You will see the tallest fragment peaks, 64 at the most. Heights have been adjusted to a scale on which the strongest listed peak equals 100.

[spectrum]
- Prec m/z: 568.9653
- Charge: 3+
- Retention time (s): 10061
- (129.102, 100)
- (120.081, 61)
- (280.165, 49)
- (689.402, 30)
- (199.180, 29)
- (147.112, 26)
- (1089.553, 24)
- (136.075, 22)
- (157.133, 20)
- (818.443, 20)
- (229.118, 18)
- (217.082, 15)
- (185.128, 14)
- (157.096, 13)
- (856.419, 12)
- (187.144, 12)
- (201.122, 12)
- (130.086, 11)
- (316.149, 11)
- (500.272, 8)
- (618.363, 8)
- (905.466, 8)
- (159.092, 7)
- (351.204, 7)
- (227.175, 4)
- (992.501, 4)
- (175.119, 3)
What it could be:
#1 LASEVVNSSEAMNLLK (0.99)
Modified residues: none
Chemical formula: C72H125N19O26S
Precursor error: -1.4 ppm
Intensity explained: 48%
Backbone bonds with an ion: 8 of 15
From protein: Methyl-accepting chemotaxis protein McpQ (mcpQ, Q88D09)
Position in protein: 447-462
Organism: Pseudomonas putida
Fragment annotation: 129.102 is y1-H2O, 689.402 is y6, 147.112 is y1, 157.133 is a2, 818.443 is y7, 185.128 is b2, 187.144 is y3++, 130.086 is y1-NH3, 316.149 is internal SEV, 500.272 is b5, 618.363 is y5, 992.501 is y9

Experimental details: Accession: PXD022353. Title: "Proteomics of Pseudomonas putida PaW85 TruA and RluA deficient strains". Biological source: Pseudomonas putida KT2440. Experimental condition: strain: PaW85 (KT2440 isogenic); material: whole cells; genotype: rluA deletion; medium: M9 glucose + casamino acids; time: mid-log phase. The digesting enzyme was trypsin. MS used: LTQ Orbitrap XL.